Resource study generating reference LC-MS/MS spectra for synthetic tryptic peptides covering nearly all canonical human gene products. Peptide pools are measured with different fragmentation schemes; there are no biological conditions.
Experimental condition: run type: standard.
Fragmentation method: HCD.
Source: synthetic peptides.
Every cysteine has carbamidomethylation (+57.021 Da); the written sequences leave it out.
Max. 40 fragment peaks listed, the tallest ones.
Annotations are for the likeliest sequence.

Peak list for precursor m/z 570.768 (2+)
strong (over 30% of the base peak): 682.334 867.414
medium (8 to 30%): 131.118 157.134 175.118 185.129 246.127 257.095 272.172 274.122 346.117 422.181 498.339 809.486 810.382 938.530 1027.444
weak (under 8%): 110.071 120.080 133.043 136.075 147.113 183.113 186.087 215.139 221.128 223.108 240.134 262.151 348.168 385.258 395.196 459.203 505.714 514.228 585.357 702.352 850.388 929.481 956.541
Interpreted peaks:
- 175.118: y1 +R
- 262.151: y2 +S
- 422.181: y3 +C
- 682.334: y5 +IF
- 867.414: y7 +GQ
- 1027.444: y8 +C
- 514.228: y8²⁺
- 274.122: b2 +LC
- 459.203: b4 +GQ
- 850.388: y7-NH3
- 505.714: y8-NH3²⁺
- 246.127: a2
- 186.087: int(GQ)
- 346.117: int(CGQ)
- 120.080: immonium F
- 133.043: immonium C(cam)
Putative IDs: {"LCGQIFCSR": "near certain"}
Elemental formula: C47H77N15O14S2
Bond coverage: 6 of 8
Precursor neutral mass: 1139.521 Da
Order not shown by the fragments: G3-Q4, I5-F6